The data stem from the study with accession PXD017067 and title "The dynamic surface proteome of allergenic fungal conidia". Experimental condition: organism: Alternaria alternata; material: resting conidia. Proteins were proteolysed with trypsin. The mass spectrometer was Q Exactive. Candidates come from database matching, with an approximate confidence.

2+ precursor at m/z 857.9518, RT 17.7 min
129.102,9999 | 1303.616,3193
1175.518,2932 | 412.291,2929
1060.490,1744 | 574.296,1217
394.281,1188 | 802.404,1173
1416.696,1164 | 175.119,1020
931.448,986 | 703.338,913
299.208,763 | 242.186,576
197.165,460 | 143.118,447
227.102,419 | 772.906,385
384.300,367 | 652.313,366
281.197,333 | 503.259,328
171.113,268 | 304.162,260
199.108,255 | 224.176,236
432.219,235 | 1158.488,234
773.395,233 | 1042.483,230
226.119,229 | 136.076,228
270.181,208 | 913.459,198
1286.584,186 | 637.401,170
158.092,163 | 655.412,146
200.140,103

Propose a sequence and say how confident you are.
GLKIKDEEVEAAQER
Conf.: confident, 99%

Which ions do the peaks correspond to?
175.119 y1, 304.162 y2, 432.219 y3, 503.259 y4, 574.296 y5, 703.338 y6, 802.404 y7, 931.448 y8, 1060.490 y9, 1175.518 y10, 1303.616 y11, 652.313 y11++, 1416.696 y12, 772.906 y13++, 171.113 b2, 299.208 b3, 412.291 b4, 655.412 b6, 158.092 y1-NH3, 1042.483 y9-H2O, 1158.488 y10-NH3, 1286.584 y11-NH3, 281.197 b3-H2O, 394.281 b4-H2O, 637.401 b6-H2O, 143.118 a2, 384.300 a4, 242.186 int LK